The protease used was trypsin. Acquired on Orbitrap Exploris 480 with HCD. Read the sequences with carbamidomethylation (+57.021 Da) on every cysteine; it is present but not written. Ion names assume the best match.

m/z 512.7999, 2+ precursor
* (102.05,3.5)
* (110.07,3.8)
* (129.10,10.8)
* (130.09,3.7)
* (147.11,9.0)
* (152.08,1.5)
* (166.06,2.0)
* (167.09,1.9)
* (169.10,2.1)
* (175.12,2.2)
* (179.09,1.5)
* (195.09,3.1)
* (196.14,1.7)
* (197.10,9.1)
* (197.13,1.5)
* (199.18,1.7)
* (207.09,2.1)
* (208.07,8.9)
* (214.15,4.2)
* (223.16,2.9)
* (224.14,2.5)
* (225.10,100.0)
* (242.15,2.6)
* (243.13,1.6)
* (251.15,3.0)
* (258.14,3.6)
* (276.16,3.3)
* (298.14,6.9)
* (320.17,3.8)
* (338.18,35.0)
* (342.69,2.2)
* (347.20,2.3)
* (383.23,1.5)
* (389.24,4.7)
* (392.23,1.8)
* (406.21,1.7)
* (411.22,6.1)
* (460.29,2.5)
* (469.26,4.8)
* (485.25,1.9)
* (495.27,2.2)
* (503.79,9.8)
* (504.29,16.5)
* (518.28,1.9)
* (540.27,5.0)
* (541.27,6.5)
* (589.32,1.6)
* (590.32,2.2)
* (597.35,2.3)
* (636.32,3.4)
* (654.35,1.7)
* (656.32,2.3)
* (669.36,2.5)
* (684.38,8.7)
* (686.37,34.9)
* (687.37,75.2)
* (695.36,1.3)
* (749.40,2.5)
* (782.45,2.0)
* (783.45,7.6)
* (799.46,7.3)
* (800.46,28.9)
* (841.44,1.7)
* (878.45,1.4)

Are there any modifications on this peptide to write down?
The answer is no.

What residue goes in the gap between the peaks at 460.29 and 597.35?
Between the peaks lies a gap of 137.06, matching histidine (H), for which the residue mass is 137.06.

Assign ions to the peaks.
y1 = 175.12, y3 = 347.20, y4 = 460.29, y5 = 597.35, y6 = 684.38, y6²⁺ = 342.69, y7 = 783.45, y7²⁺ = 392.23, b2 = 242.15, b2-H2O = 224.14, b4-NH3 = 411.22, a2 = 214.15, prec-H2O²⁺ = 503.79, prec-NH3²⁺ = 504.29, imm H = 110.07

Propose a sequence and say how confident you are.
QLVSHLTAR (99%)
Probably co-isolated: SHIPAELEK, 2+, precursor 512.28. Ions: y1 = 147.11, b2 = 225.10, y2 = 276.16, b3 = 338.18, y3 = 389.24, y4 = 518.28, y5 = 589.32, y6 = 686.37, y7 = 799.46